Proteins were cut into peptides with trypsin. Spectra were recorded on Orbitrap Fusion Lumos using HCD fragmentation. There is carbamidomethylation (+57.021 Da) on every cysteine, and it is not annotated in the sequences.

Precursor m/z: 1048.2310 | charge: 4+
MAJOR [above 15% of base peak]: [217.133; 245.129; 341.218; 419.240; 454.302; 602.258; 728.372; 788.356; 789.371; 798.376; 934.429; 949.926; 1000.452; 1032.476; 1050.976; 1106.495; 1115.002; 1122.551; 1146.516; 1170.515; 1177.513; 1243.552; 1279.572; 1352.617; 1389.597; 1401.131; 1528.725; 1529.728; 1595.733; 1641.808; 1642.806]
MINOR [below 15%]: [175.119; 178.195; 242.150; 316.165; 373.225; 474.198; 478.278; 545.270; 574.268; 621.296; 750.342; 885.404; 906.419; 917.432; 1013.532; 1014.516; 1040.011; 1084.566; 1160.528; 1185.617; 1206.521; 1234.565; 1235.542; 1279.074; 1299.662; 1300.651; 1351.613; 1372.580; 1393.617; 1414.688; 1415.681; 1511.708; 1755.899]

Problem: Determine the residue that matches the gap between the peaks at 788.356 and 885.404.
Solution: The match is proline (P): gap 97.048, residue mass 97.053.

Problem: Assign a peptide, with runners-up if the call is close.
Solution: GADPFKGDPFQNDPFAEQQTTSTDPFGGDPFKESDPFR
Match probability: 90%

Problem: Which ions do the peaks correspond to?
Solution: y1 +R at 175.119, y3 +PF at 419.240, y5 +SD at 621.296, y6 +E at 750.342, y9 +PFK at 1122.551, y12 +GGD at 1351.613, y14 +PF at 1595.733, y14++ at 798.376, y16++ +TD at 906.419, y17++ +S at 949.926, y18++ +T at 1000.452, y19++ +T at 1050.976, y20++ +Q at 1115.002, y22++ +EQ at 1243.552, y23++ +A at 1279.074, y24++ +F at 1352.617, y25++ +P at 1401.131, y25+++ at 934.429, b8 at 788.356, b9 +P at 885.404, b10 +F at 1032.476, b11 +Q at 1160.528, b13 +ND at 1389.597, b21++ at 1146.516, y14-H2O++ at 789.371, y20-NH3++ at 1106.495, y21-NH3++ at 1170.515, y22-H2O++ at 1234.565, b13-NH3 at 1372.580, int(PF-CO) at 217.133, int(PF) at 245.129, int(PFA) at 316.165, int(PFK) at 373.225, int(NDPF) at 474.198, int(PFKGD) at 545.270, int(PFQND) at 602.258, y23++ M+1 at 1279.572